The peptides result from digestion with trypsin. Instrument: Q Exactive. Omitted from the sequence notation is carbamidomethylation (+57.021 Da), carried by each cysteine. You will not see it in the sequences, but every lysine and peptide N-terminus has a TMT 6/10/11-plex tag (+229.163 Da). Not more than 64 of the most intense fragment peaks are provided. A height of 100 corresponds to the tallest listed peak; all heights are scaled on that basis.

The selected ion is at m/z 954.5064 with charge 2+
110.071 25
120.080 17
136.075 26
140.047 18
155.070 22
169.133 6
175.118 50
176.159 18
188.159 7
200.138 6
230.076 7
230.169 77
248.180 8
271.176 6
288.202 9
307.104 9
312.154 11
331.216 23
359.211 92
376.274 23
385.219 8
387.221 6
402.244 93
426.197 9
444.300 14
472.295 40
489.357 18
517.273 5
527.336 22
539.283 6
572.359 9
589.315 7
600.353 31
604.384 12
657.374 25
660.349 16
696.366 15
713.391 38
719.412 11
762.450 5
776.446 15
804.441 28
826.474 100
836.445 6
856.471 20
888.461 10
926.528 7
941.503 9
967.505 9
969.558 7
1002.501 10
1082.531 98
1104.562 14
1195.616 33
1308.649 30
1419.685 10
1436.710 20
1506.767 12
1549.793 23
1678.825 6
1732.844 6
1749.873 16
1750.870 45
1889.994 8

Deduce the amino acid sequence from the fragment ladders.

A precursor at m/z 954.5064 with charge 2+ means a neutral mass of 1906.998 Da.

y series, read from the C-terminus, starting from water plus a proton (19.018):
y1 175.118: +156.100 = R
y2 288.202: +113.084 = L/I
y3 402.244: +114.042 = N
y4 517.273: +115.029 = D
y6 713.391: +196.118 = a mass that would fit P + V
y7 826.474: +113.083 = L/I
y8 941.503: +115.029 = D
y9 1104.562: +163.059 = Y
y11 1308.649: +204.087 = a mass that would fit F + G
y12 1436.710: +128.061 = Q
y13 1549.793: +113.083 = L/I
The whole peptide (MH+) lies 358.21 above the last y ion, matching E with the terminal +229.16

b ladder from the N-terminus, baseline proton = 1.007:
b1 359.211: +358.204 = E with the terminal +229.16
b2 472.295: +113.084 = L/I
b3 600.353: +128.058 = Q
b4 657.374: +57.021 = G
b5 804.441: +147.067 = F
b6 967.505: +163.064 = Y
b7 1082.531: +115.026 = D
b8 1195.616: +113.085 = L/I
b(n) 1506.767: +311.151 = a stretch of undetermined residues
How far from the last b ion to MH+ minus water? 383.23 = a stretch of undetermined residues

The steps fix ELQGFYDL[196.118]DNLR, where a mass stands for residues that they leave open. Leu and Ile weigh the same, so both are written L.

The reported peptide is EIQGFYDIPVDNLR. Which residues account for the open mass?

PV weighs 196.121, for the gap of 196.118.
Whole peptide: calculated 1906.999 Da, measured 1906.998.

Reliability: very high
Fragment ions: imm. F (120.080); imm. Y (136.075); y1 (175.118); int. DN (230.076); cleaved tag (230.169); y2-17 (271.176); y2 (288.202); int. PVD (312.154); a1 (331.216); b1 (359.211); y3-17 (385.219); y3 (402.244); int. PVDN (426.197); a2 (444.300); b2 (472.295); y4 (517.273); int. PVDNL (539.283); a3 (572.359); b3 (600.353); b4 (657.374); y6-17 (696.366); y6 (713.391); a5 (776.446); b5 (804.441); y7 (826.474); y8 (941.503); b6 (967.505); b7 (1082.531); y9 (1104.562); b8 (1195.616); y11 (1308.649); y12-17 (1419.685); y12 (1436.710); b11 (1506.767); y13 (1549.793)